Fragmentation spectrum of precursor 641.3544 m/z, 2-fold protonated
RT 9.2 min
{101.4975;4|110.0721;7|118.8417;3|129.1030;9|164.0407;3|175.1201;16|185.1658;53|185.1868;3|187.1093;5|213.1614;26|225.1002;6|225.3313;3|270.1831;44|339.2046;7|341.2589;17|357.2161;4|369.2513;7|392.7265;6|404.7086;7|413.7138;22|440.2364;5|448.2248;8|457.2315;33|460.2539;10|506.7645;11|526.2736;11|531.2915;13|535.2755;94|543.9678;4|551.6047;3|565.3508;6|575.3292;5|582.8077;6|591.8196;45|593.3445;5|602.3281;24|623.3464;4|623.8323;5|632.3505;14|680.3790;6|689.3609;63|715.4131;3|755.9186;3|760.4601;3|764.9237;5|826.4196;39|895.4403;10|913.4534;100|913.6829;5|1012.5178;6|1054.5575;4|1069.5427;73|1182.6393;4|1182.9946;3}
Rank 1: VIGVSHSAAGVER, firm
Molecular formula: C54H92N18O18; Mass error: +8.2 ppm; Protein match: L-erythro-3,5-diaminohexanoate dehydrogenase (DEACI_2072, A0A8S0XBM3); Location: 222-234; Organism: Acididesulfobacillus acetoxydans; Residues whose order the peaks leave open: V11-E12
Labelled peaks: 913.4534 (y9), 535.2755 (y11++), 1069.5427 (y11), 689.3609 (y7), 185.1658 (a2), 591.8196 (y12++), 270.1831 (b3), 826.4196 (y8), 457.2315 (y9++), 213.1614 (b2), 602.3281 (y6), 413.7138 (y8++), 341.2589 (a4), 175.1201 (y1), 632.3505 (parent-H2O++), 531.2915 (y5), 526.2736 (y11-H2O++), 506.7645 (y10++), 460.2539 (y4), 895.4403 (y9-H2O), 448.2248 (y9-H2O++), 404.7086 (y8-H2O++), 110.0721 (immonium H), 369.2513 (b4), 582.8077 (y12-H2O++), 680.3790 (b7), 1012.5178 (y10), 565.3508 (a6), 225.1002 (int. SH), 593.3445 (b6), 187.1093 (int. VS), 575.3292 (b6-H2O), 440.2364 (b10++), 357.2161 (int. IGVS), 1182.6393 (y12)

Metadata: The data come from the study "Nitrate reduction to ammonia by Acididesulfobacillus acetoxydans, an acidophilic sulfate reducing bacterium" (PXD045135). The sample was obtained from Acididesulfobacillus acetoxydans. Protease for the digest: trypsin. For these measurements the instrument was Orbitrap Exploris 480 and fragmentation was done by HCD.